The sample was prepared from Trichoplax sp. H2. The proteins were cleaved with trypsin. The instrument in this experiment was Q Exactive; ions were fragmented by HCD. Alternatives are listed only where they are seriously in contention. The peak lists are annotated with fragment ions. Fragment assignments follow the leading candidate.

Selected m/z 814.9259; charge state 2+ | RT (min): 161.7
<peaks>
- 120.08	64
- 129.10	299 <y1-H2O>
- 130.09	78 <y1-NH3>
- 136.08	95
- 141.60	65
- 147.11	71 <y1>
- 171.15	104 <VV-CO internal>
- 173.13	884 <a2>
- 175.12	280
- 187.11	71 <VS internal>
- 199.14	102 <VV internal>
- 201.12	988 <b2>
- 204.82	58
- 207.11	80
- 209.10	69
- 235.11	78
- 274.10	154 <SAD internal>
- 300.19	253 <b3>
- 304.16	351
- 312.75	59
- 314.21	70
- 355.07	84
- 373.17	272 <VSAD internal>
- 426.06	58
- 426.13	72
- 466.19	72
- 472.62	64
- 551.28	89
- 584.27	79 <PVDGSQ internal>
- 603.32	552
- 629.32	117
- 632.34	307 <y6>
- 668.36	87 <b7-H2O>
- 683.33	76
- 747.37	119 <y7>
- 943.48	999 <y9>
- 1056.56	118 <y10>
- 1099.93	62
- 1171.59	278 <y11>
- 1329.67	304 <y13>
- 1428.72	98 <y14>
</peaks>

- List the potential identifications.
  TVVSADLPVDGSQVNK
Est. probability: 0.99

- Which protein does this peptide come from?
  Thioredoxin domain-containing protein (TRIADDRAFT_53799, B3RQ72, Trichoplax adhaerens), residues 534 to 549.